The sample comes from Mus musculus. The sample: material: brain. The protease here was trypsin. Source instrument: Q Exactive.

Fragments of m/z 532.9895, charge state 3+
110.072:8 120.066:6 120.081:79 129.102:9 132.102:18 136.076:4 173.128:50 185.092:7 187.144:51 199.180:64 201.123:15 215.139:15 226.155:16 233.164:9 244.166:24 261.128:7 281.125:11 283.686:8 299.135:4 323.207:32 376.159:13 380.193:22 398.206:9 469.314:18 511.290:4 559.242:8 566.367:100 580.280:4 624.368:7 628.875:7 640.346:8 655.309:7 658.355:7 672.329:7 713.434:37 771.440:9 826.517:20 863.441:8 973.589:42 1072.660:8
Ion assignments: {"244.166": "y2 +PK", "469.314": "y4 +PK", "566.367": "y5 +P", "283.686": "y5(2+)", "713.434": "y6 +F", "826.517": "y7 +I", "973.589": "y8 +F", "1072.660": "y9 +V", "628.875": "y11(2+) +PS", "624.368": "b7", "771.440": "b8 +F", "129.102": "y1-18", "226.155": "y2-18", "323.207": "b4-18", "199.180": "a2", "185.092": "PS internal", "299.135": "GGPS internal", "120.081": "imm(F)"}
Suggested sequence: ILGGPSVFIFPPKPK
Match probability: 45%
Close rivals: LLGGPSVFIFPPKPK - 45%; LLGGPSVFLFPPKPK - 10%
Mass alone cannot separate the I and L versions.